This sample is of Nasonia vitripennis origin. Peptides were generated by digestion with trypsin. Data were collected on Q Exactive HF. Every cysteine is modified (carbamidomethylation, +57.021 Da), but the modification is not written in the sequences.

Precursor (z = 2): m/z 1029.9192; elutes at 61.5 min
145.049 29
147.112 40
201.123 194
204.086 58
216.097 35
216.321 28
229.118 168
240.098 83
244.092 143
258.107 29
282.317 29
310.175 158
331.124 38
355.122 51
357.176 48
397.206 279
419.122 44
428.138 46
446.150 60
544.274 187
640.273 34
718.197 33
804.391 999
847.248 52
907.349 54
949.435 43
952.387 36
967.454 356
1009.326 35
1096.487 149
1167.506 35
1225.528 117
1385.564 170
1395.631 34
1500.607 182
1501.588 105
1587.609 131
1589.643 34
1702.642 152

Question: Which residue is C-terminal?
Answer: K = lysine.

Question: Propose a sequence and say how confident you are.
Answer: VEQDSDCEEYPYFSYK [0.99]

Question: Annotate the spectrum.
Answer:
- 147.11: y1
- 201.12: a2
- 216.10: int(QD-CO)
- 229.12: b2
- 240.10: int(EQ-H2O)
- 244.09: int(QD)
- 258.11: int(EQ)
- 310.18: y2
- 331.12: int(QDS)
- 357.18: b3
- 397.21: y3
- 419.12: int(CEE)
- 446.15: int(QDSD)
- 544.27: y4
- 804.39: y6
- 907.35: y14-NH3^2
- 949.44: y7-H2O
- 967.45: y7
- 1096.49: y8
- 1225.53: y9
- 1385.56: y10
- 1500.61: y11
- 1587.61: y12
- 1702.64: y13